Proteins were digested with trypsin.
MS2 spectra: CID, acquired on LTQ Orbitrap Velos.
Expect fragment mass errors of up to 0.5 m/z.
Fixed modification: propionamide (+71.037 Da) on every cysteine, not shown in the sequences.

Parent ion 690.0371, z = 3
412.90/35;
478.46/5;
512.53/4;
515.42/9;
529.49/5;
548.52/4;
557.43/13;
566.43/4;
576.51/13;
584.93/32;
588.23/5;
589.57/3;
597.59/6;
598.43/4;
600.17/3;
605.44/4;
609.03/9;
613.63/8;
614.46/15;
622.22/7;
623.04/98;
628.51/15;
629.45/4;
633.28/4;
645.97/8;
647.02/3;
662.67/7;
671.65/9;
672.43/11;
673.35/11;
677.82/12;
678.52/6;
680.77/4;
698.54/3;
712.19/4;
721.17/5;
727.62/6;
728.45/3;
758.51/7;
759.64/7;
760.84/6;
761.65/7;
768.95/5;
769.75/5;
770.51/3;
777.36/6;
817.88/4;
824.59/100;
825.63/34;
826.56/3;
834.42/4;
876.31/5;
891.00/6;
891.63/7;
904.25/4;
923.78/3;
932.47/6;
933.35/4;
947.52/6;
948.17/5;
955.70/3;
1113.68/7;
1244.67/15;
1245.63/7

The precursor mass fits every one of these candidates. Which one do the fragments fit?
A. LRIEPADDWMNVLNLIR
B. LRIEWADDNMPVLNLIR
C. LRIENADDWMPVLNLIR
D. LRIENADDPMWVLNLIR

B. Totals of matched b and y ions: 14 for A, 20 for B, 18 for C and 10 for D.

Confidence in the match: 99%
Annotated peaks: y7+ at 824.59, b10++ at 623.04, y7++ at 412.90, y7+ isotope at 825.63, y5+ at 628.51, b10+ at 1244.67, b9++ at 557.43, y4+ at 515.42, b11++ at 671.65, b10+ isotope at 1245.63, b9+ at 1113.68, y6+ at 727.62, y8++ at 478.46, y5+ isotope at 629.45, b4+ at 512.53, y8+ at 955.70, y6+ isotope at 728.45, b5+ at 698.54